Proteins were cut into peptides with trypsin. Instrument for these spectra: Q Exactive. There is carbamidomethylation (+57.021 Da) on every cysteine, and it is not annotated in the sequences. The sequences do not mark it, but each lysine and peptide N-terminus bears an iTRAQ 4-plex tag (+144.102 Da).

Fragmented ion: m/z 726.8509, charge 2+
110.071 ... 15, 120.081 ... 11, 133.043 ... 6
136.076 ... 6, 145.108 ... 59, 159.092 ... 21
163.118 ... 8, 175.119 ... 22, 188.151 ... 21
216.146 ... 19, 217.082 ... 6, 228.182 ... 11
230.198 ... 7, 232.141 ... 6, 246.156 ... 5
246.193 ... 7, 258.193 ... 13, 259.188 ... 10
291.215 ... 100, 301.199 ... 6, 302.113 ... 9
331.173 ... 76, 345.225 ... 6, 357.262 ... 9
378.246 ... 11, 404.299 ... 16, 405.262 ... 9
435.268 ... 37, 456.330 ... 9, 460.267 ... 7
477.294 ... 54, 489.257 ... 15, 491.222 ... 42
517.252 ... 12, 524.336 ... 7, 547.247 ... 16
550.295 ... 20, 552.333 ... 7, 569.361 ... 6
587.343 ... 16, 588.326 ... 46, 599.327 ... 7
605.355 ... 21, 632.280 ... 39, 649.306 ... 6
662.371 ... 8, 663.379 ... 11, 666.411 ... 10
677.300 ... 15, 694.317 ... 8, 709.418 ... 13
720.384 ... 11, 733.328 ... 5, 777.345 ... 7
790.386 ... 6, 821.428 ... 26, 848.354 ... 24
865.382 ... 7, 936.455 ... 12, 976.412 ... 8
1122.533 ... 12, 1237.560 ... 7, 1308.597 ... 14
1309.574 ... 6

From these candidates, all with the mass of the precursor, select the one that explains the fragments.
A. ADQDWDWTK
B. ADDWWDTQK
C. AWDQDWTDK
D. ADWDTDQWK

The peptide is ADWDTDQWK (D). For the b and y ions, the match counts are 5 for A, 7 for B, 5 for C and 15 for D.

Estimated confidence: almost certain, 99%
Fragment annotation:
145.11 → whole tag
159.09 → imm. W
188.15 → a1+
216.15 → b1+
217.08 → int(DT)
291.22 → y1+
302.11 → int(DW)
331.17 → b2+
460.27 → y2-NH3+
477.29 → y2+
489.26 → a3+
517.25 → b3+
587.34 → y3-H2O+
588.33 → y3-NH3+
605.36 → y3+
632.28 → b4+
720.38 → y4+
733.33 → b5+
821.43 → y5+
848.35 → b6+
936.46 → y6+
976.41 → b7+
1122.53 → y7+
1237.56 → y8+